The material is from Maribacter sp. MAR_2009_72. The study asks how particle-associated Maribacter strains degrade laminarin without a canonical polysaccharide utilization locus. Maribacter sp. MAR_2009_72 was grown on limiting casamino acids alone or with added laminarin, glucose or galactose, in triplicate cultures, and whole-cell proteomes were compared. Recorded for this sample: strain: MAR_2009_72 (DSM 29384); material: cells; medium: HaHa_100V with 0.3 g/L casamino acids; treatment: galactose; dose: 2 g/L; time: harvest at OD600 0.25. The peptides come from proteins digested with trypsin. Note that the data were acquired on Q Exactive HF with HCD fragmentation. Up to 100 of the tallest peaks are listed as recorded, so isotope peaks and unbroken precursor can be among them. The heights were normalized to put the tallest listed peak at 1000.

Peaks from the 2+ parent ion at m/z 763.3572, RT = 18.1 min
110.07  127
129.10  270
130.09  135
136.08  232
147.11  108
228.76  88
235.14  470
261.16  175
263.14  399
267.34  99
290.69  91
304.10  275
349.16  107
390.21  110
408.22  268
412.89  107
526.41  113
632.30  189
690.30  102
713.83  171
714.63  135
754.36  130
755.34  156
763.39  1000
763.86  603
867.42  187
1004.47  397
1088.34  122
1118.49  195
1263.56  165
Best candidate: VYMQHSKEDFNK
Posterior probability: 0.99
Runners-up: none in contention
PTMs: none
Theoretical neutral mass: 1524.7031 Da
Mass error: -2.1 ppm
Share of listed intensity explained: 55%
Cleavages seen: 7 of 11
Order not fixed by the main ion series: M3-Q4, S6-D9
Labelled peaks: 147.11: y(1), 261.16: y(2), 408.22: y(3), 867.42: y(7), 1004.47: y(8), 1263.56: y(10), 632.30: y(10)^2, 713.83: y(11)^2, 263.14: b(2), 1118.49: b(9), 690.30: b(11)^2, 129.10: y(1)-H2O, 130.09: y(1)-NH3, 235.14: a(2), 754.36: p-H2O^2, 110.07: imm H, 136.08: imm Y